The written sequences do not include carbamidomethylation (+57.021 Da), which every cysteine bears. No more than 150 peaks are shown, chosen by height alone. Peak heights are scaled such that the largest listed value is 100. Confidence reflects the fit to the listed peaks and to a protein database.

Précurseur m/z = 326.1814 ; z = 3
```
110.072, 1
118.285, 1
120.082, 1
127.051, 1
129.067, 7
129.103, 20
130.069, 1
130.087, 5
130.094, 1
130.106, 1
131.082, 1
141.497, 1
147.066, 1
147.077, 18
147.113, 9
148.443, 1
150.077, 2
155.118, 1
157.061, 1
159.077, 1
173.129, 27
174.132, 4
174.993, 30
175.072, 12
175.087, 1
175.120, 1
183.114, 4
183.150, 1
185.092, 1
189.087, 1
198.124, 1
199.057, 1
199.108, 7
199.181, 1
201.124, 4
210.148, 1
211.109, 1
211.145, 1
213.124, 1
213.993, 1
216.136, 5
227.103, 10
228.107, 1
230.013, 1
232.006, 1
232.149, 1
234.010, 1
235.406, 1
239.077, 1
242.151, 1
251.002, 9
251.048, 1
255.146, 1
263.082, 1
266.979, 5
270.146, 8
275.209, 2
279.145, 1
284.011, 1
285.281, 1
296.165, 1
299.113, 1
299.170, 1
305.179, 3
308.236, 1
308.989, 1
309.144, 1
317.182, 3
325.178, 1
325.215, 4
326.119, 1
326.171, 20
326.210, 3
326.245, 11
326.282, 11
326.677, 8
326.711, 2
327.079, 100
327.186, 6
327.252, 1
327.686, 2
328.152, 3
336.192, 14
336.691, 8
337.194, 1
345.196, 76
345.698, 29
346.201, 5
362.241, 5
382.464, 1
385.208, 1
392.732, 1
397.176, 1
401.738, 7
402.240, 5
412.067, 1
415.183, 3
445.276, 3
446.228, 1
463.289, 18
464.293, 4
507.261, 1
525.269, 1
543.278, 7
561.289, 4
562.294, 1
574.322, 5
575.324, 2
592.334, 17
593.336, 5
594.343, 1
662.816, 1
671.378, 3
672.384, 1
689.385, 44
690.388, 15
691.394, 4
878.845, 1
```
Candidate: SSLPETSKK
Chance of being right: 99%
Next best: nothing close
Modified residues: none | Error: -1.3 ppm | Intensity explained: 62% | Species: Homo sapiens | Precursor neutral mass: 975.522 Da | Stretches of unproven order: none
Peak assignments:
ion	m/z
y1-H2O	129.103
y1-NH3	130.087
a2	147.077
y1	147.113
b2-H2O	157.061
internal-SL-CO	173.129
internal-SL-CO iso1	174.132
b2	175.072
internal-SL-H2O	183.114
internal-LP-CO	183.150
internal-TS	189.087
internal-SK-H2O	198.124
internal-PE-CO	199.108
internal-SL	201.124
internal-LP	211.145
internal-SK	216.136
internal-PE	227.103
internal-PE iso1	228.107
y4^2	232.149
b3-H2O	270.146
y2	275.209
internal-TSK	317.182
internal-PET	328.152
y6-H2O^2	336.192
y6-H2O^2 iso1	336.691
y6-H2O^2 iso2	337.194
y6^2	345.196
y6^2 iso1	345.698
y6^2 iso2	346.201
y3	362.241
b4	385.208
y7-H2O^2	392.732
y7^2	401.738
y7^2 iso1	402.240
internal-PETS	415.183
y4-H2O	445.276
internal-ETSK	446.228
y4	463.289
y4 iso1	464.293
internal-PETSK	543.278
y5-H2O	574.322
y5-H2O iso1	575.324
y5	592.334
y5 iso1	593.336
y5 iso2	594.343
y6-H2O	671.378
y6-H2O iso1	672.384
y6	689.385
y6 iso1	690.388
y6 iso2	691.394

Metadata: Taxon: Homo sapiens. Spectra were acquired by HCD fragmentation.